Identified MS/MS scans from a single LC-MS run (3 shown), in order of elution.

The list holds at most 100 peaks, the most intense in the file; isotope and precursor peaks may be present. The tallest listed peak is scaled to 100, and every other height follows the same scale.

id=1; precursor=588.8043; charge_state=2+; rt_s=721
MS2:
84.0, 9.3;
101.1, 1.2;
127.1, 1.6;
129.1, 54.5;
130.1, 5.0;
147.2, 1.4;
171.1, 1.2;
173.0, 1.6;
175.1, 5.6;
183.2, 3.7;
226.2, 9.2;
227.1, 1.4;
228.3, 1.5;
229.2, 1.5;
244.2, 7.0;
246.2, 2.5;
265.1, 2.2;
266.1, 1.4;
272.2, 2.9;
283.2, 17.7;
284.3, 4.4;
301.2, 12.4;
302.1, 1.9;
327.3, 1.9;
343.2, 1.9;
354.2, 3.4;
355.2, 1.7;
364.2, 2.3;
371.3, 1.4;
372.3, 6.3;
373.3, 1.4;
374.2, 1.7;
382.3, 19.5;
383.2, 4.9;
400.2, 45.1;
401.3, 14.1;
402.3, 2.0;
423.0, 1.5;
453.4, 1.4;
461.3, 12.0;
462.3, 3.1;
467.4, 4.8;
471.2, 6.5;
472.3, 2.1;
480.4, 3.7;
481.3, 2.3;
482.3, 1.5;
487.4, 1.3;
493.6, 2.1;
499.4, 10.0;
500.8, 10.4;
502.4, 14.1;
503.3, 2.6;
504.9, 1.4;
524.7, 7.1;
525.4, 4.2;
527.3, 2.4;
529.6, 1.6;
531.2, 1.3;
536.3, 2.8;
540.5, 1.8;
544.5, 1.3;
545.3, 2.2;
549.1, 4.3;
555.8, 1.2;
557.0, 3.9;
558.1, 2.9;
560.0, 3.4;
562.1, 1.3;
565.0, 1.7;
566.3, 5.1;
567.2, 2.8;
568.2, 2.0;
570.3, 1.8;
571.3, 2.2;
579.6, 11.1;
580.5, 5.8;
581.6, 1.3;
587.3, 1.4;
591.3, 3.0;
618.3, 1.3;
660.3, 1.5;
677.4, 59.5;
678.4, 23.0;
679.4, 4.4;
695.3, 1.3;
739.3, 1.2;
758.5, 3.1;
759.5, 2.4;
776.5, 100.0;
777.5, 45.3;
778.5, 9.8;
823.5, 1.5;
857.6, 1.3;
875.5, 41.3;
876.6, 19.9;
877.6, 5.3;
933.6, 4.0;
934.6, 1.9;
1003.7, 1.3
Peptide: GDKVVSESQAR isolated at M+1
Probability: 0.99
Marked peaks:
  175.1 y1
  246.2 y2
  283.2 b3-18
  301.2 b3
  372.3 a4
  382.3 b4-18
  400.2 b4
  401.3 b4 M+1
  461.3 y4
  462.3 y4 M+1
  499.4 b5
  502.4 y9^2
  560.0 y10^2
  579.6 precursor-18^2
  677.4 y6
  678.4 y6 M+1
  758.5 y7-18
  776.5 y7
  777.5 y7 M+1
  875.5 y8
  876.6 y8 M+1

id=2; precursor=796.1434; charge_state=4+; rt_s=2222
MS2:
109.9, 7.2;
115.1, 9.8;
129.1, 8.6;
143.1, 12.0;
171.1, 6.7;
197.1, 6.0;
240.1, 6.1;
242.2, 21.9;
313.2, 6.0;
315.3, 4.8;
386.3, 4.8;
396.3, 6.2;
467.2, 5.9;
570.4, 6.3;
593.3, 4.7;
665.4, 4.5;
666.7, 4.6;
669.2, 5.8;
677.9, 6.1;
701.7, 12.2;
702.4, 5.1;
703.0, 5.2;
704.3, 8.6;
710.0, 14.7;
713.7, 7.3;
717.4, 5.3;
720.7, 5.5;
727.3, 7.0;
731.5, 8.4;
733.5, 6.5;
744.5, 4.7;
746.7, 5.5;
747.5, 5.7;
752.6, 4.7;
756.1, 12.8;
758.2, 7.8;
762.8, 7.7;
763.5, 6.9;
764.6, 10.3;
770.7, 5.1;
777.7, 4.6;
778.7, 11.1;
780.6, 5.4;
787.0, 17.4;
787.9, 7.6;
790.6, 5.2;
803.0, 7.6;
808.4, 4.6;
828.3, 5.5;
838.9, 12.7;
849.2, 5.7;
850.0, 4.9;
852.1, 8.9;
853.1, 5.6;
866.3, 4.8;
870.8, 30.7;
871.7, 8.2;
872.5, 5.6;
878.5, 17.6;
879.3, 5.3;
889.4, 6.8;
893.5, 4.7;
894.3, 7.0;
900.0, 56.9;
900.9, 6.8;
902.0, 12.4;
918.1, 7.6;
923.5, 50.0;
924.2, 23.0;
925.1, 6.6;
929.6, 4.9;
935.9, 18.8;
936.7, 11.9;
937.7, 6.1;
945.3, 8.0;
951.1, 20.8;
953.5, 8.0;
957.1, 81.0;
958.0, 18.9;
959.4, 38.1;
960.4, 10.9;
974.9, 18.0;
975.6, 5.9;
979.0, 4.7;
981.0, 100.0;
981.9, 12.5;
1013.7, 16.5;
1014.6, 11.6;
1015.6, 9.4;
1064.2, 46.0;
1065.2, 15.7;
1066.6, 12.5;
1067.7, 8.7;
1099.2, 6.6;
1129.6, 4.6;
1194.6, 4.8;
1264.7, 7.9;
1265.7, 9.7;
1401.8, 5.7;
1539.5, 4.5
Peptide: AAVATASGAQRPAEANEALHAQEQSQSLM[Oxidation]AR isolated at M+1
Probability: 0.90
Marked peaks:
  115.1 a2
  143.1 b2
  197.1 y3^2
  242.2 b3
  313.2 b4
  396.3 b5-18
  467.2 b6-18
  593.3 y5
  701.7 y12^2
  704.3 y6-17
  808.4 y7
  828.3 b10
  870.8 y24^3
  923.5 y26^3
  957.1 y27^3
  959.4 b20^2
  1013.7 y29^3
  1099.2 y20^2
  1401.8 y12

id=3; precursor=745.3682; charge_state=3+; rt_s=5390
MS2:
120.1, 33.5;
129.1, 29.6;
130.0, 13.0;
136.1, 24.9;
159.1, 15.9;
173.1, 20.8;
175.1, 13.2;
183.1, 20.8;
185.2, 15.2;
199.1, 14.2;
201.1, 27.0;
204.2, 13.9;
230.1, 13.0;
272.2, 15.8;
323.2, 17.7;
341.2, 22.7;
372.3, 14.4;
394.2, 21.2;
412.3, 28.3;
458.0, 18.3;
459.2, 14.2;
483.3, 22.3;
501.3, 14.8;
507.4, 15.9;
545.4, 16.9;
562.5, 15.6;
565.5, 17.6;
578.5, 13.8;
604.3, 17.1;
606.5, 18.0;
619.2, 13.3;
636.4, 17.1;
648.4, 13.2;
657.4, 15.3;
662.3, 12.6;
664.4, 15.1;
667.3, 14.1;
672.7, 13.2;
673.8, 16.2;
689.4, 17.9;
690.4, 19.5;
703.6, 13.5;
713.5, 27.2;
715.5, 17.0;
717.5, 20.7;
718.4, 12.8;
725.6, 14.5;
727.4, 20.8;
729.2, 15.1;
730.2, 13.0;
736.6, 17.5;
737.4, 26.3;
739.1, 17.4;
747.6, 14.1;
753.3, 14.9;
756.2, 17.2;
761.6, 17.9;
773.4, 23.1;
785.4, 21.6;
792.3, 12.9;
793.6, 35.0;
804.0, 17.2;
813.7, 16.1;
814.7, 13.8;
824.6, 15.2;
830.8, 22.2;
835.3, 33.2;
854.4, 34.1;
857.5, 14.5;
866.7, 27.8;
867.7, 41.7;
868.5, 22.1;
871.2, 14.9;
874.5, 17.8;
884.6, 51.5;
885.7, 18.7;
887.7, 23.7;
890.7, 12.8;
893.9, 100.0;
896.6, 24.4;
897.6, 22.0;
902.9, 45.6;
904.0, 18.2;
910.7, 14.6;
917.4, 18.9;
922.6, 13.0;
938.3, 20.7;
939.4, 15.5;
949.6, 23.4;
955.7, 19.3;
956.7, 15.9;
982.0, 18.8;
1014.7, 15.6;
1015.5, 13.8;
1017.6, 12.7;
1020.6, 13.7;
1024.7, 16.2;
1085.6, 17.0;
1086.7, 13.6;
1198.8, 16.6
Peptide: EAASAAFEEELAQLHATLM[Oxidation]GK isolated at M+1
Probability: 0.98
Marked peaks:
  120.1 imm(F)
  129.1 y1-18
  173.1 a2
  183.1 b2-18
  201.1 b2
  204.2 y2
  272.2 b3
  341.2 b4-18
  501.3 b6
  565.5 y5
  636.4 y6
  648.4 b7
  664.4 y12^2
  729.2 y13^2
  773.4 y7
  793.6 y14^2
  835.3 b16^2
  902.9 y16^2
  1014.7 y9
  1085.6 y10
  1086.7 y10 M+1
  1198.8 y11

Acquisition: Source species: Toxoplasma gondii. Cryo-EM structures of the Toxoplasma gondii conoid complexes were determined and conoid proteins identified. Proteomics of isolated conoid preparations (gel-separated, pooled sections) supported protein identification; a single run is deposited. The digesting enzyme was trypsin. The mass spectrometer was Orbitrap Eclipse. Fragment m/z values are accurate only to about 0.5.